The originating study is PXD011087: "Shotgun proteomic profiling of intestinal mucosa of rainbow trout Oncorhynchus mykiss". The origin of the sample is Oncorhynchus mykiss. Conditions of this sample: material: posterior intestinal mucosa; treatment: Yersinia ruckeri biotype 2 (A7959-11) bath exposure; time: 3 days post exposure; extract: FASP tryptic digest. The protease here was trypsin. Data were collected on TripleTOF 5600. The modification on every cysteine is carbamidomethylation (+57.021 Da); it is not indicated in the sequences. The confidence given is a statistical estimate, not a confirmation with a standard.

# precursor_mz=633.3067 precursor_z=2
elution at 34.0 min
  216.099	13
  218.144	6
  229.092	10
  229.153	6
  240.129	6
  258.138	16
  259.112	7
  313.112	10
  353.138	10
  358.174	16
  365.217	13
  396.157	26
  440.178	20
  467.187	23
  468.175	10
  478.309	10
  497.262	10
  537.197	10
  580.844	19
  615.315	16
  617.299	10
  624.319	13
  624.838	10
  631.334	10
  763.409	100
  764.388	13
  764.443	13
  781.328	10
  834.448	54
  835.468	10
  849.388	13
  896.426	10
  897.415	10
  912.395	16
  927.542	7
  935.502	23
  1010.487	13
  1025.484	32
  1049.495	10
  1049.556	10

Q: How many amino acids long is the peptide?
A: The peptide has 12 residues.

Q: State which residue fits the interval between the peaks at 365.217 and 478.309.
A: The residue mass of leucine or isoleucine (L/I) is 113.084, which matches the gap of 113.092.

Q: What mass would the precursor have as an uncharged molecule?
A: 1264.599 Da, calculated as (m/z − 1.00728) × 2.

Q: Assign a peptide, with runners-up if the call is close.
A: ESNTAGNNIFAK
Conf.: almost certain, 99%

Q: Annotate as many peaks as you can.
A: 313.11 b3-H2O, 365.22 y3, 478.31 y4, 763.41 y7, 834.45 y8, 935.50 y9, 1049.56 y10

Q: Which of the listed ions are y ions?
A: y3, y4, y7, y8, y9 and y10.

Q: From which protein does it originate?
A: Chloride intracellular channel protein (A0A8C7RG92), residues 89 to 100.